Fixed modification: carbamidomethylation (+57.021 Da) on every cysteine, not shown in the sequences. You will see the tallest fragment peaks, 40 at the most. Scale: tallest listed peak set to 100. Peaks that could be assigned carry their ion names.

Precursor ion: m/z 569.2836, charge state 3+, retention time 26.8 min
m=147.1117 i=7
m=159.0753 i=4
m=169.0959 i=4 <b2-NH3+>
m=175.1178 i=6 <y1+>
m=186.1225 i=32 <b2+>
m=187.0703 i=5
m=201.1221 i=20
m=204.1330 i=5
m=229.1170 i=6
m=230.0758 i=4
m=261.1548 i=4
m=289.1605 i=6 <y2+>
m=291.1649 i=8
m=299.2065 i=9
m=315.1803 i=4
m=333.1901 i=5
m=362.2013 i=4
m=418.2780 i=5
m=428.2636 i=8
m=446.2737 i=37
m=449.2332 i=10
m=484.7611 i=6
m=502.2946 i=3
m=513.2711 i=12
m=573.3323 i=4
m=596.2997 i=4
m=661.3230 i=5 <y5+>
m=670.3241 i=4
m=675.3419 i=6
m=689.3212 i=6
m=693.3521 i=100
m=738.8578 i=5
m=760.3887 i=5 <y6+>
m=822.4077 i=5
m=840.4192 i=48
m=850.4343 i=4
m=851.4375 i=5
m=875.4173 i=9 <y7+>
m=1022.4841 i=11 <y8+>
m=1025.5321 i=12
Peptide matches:
1. GKDGINVFDVQ(deam)KDNR, moderate, 80%
2. GKDGINVFDVQKDN(deam)R, very low, 15%
Too few site-determining ions to place the modification firmly.
Protein: Porin (Fjoh_1779, A5FJ03)

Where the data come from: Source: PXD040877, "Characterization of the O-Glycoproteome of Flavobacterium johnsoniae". The specimen is from Flavobacterium johnsoniae UW101. Sample details: strain: UW101; material: soluble fraction; extract: SDS-PAGE gel bands, trypsin digest. Peptides were produced with trypsin as the protease. Spectrometer: Orbitrap Fusion Lumos.